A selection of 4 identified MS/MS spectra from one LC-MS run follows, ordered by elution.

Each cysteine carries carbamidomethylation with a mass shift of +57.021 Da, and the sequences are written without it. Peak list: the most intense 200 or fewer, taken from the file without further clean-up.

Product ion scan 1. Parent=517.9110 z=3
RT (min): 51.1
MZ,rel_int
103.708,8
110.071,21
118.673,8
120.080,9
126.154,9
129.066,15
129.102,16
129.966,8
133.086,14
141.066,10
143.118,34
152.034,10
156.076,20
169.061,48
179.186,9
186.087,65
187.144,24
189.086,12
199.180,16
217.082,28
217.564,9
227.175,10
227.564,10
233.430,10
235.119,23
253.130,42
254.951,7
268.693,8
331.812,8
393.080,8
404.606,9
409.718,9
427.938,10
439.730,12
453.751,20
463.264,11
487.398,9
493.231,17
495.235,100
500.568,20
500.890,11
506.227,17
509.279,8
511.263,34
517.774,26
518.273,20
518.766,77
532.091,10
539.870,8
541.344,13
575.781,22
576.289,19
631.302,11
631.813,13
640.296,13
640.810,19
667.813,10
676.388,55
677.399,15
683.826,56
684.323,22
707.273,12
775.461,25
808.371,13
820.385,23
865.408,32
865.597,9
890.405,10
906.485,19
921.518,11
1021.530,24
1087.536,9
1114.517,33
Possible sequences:
#1 GQSEEDMVGRPLPH (confidence 99%)
Theoretical neutral mass: 1550.7147 Da | Explained intensity: 37% | Taxon: Homo sapiens | Precursor neutral mass: 1550.711 Da | Residues the ladder does not order: G1-Q2, G9-R10, P11-L12
Fragment matches: 110.07 [imm H] | 156.08 [y1] | 169.06 [b2-NH3] | 186.09 [b2] | 235.12 [y2-H2O] | 253.13 [y2] | 453.75 [y8(2+)] | 463.26 [y4] | 511.26 [y9(2+)] | 575.78 [y10(2+)] | 631.30 [y11-H2O(2+)] | 640.30 [y11(2+)] | 676.39 [y6] | 683.83 [y12(2+)] | 684.32 [y12(2+) M+1] | 775.46 [y7] | 906.49 [y8] | 1021.53 [y9]

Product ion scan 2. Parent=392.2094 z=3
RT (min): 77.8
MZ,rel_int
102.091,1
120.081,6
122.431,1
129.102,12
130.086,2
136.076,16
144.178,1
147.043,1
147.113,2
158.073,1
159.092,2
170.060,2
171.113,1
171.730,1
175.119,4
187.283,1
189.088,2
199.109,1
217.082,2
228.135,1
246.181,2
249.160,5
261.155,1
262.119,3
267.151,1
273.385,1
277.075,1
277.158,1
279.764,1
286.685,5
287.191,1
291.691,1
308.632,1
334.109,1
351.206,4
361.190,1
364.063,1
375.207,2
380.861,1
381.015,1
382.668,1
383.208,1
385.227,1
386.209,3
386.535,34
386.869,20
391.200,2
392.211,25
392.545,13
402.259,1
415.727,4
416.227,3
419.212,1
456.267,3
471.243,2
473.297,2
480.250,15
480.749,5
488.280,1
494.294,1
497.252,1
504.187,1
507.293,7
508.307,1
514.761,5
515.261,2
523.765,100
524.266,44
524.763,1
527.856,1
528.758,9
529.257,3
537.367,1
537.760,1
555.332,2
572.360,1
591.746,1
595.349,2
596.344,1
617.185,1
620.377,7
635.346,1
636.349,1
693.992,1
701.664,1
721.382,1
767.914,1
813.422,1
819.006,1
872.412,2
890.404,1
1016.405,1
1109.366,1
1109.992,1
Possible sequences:
#1 KSEEEVAARR (confidence 90%)
Theoretical neutral mass: 1173.6102 Da | Explained intensity: 71% | Precursor neutral mass: 1173.606 Da | Residues the ladder does not order: A8-R9
Fragment matches: 171.11 [VA internal] | 175.12 [y1] | 189.09 [SE-CO internal] | 199.11 [b2-NH3] | 217.08 [SE internal] | 286.69 [y5(2+)] | 351.21 [y6(2+)] | 385.23 [y3-NH3] | 386.21 [p-H2O(3+)] | 386.54 [p-NH3(3+)] | 386.87 [p-NH3(3+) M+1] | 392.21 [p(3+)] | 392.55 [p(3+) M+1] | 402.26 [y3] | 415.73 [y7(2+)] | 416.23 [y7(2+) M+1] | 456.27 [y4-NH3] | 471.24 [y8-H2O(2+)] | 473.30 [y4] | 480.25 [y8(2+)] | 480.75 [y8(2+) M+1] | 514.76 [y9-H2O(2+)] | 515.26 [y9-H2O(2+) M+1] | 523.77 [y9(2+)] | 524.27 [y9(2+) M+1] | 524.76 [y9(2+) M+2] | 555.33 [y5-NH3] | 572.36 [y5] | 813.42 [y7-NH3]

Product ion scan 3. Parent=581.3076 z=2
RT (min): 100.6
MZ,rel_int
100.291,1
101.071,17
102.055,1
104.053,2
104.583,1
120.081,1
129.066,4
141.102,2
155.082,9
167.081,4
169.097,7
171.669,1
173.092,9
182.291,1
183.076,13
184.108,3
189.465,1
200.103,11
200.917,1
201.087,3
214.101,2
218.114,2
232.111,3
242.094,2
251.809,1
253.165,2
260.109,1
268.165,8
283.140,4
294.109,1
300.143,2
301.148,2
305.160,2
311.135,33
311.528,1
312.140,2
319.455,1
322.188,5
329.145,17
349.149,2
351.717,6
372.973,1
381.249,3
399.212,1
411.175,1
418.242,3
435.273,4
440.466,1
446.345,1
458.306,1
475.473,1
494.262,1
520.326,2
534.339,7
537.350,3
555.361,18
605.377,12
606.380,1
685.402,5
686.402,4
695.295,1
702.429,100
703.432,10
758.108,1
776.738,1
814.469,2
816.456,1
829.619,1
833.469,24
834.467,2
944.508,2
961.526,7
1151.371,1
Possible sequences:
#1 EAQMPAVIRF (confidence 99%)
Theoretical neutral mass: 1160.6012 Da | Explained intensity: 80% | Taxon: Homo sapiens | Precursor neutral mass: 1160.601 Da | Residues the ladder does not order: E1-A2, R9-F10
Fragment matches: 101.07 [imm Q] | 102.06 [a1] | 104.05 [imm M] | 120.08 [imm F] | 141.10 [PA-CO internal] | 169.10 [PA internal] | 173.09 [a2] | 183.08 [b2-H2O] | 200.10 [AQ internal] | 201.09 [b2] | 268.17 [PAV internal] | 305.16 [y2-NH3] | 311.14 [b3-H2O] | 312.14 [b3-H2O M+1] | 322.19 [y2] | 329.15 [b3] | 351.72 [y6(2+)] | 381.25 [PAVI internal] | 418.24 [y3-NH3] | 435.27 [y3] | 534.34 [y4] | 537.35 [PAVIR internal] | 605.38 [y5] | 606.38 [y5 M+1] | 685.40 [y6-NH3] | 686.40 [y6-NH3 M+1] | 702.43 [y6] | 703.43 [y6 M+1] | 833.47 [y7] | 834.47 [y7 M+1] | 944.51 [y8-NH3] | 961.53 [y8]

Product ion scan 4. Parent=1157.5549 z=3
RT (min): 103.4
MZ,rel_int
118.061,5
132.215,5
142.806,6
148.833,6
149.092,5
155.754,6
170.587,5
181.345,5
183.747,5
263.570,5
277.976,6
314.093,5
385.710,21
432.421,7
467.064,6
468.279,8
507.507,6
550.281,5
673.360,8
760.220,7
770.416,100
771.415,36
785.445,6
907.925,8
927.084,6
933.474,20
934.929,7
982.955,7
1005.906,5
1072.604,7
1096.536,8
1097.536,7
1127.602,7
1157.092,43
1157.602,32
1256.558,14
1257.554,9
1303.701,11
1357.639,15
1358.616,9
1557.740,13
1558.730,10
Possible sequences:
#1 [+43.0058]-KSPIFGPEEVNSVEGNSVSITCYYPPTSVNR (confidence 90%)
Theoretical neutral mass: 3469.6460 Da | Explained intensity: 51% | Taxon: Homo sapiens | Precursor neutral mass: 3469.643 Da | Residues the ladder does not order: K1-G6, E8-S17, S19-I20, Y24-R31
Fragment matches: 385.71 [b7(2+)] | 673.36 [b6] | 770.42 [b7] | 771.42 [b7 M+1] | 907.93 [b17(2+)] | 933.47 [y8] | 1096.54 [y9] | 1097.54 [y9 M+1] | 1256.56 [y10] | 1257.55 [y10 M+1] | 1357.64 [y11] | 1557.74 [y13]

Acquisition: This one is from Homo sapiens. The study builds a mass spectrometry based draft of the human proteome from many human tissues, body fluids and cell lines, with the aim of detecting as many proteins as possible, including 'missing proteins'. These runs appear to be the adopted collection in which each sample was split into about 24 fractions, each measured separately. Fragmentation mode: HCD.